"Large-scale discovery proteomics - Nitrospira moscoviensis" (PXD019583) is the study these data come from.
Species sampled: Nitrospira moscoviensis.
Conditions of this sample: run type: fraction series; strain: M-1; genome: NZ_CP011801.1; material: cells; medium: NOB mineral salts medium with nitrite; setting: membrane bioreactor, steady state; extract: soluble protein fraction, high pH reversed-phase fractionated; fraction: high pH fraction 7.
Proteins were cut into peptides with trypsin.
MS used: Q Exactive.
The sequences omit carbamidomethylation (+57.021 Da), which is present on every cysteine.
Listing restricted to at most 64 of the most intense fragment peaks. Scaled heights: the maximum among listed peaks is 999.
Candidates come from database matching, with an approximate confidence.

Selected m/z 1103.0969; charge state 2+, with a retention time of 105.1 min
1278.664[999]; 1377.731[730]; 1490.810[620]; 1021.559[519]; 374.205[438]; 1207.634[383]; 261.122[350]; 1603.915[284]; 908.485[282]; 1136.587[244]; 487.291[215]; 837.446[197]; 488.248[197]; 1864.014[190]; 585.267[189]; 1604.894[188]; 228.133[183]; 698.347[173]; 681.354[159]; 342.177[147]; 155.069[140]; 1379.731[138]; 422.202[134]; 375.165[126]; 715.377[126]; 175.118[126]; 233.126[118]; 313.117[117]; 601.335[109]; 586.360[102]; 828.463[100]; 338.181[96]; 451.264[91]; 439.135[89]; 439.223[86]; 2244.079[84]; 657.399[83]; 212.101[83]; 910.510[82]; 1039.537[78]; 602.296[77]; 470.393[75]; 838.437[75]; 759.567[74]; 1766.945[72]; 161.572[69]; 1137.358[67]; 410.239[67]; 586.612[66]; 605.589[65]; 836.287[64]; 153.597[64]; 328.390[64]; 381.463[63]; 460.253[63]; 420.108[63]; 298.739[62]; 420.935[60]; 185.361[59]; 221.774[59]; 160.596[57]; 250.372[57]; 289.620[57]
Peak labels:
| m/z | ion |
|---|---|
| 175.118 | y1 +R |
| 338.181 | y2 +Y |
| 451.264 | y3 +I |
| 681.354 | y5 +TE |
| 837.446 | y7 +GV |
| 908.485 | y8 +A |
| 1021.559 | y9 +I |
| 1136.587 | y10 +D |
| 1207.634 | y11 +A |
| 1278.664 | y12 +A |
| 1377.731 | y13 +V |
| 1490.810 | y14 +L |
| 1603.915 | y15 +L |
| 1766.945 | y16 +Y |
| 1864.014 | y17 +P |
| 228.133 | b3 +GGI |
| 342.177 | b4 +N |
| 439.223 | b5 +P |
| 602.296 | b6 +Y |
| 715.377 | b7 +L |
| 828.463 | b8 +L |
| 422.202 | b5-NH3 |
| 585.267 | b6-NH3 |
| 698.347 | b7-NH3 |
| 910.510 | b9-NH3 |
| 212.101 | int(NP) |
| 233.126 | int(PY-CO) |
| 261.122 | int(PY) |
| 374.205 | int(PYL) |
| 375.165 | int(NPY) |
| 487.291 | int(PYLL) |
| 488.248 | int(INPY) |
| 586.360 | int(PYLLV) |
| 657.399 | int(PYLLVA) |
ID: GGINPYLLVAADIAGVTEIYR 99%
Monoisotopic mass: 2204.1841 Da
Intensity explained: 78%
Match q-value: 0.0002
Protein: Histidinol dehydrogenase (hisD, A0A0K2G8J1)
Residues: 164-184
Organism: Nitrospira moscoviensis
Order not shown by the fragments: G1-I3, G15-V16, T17-E18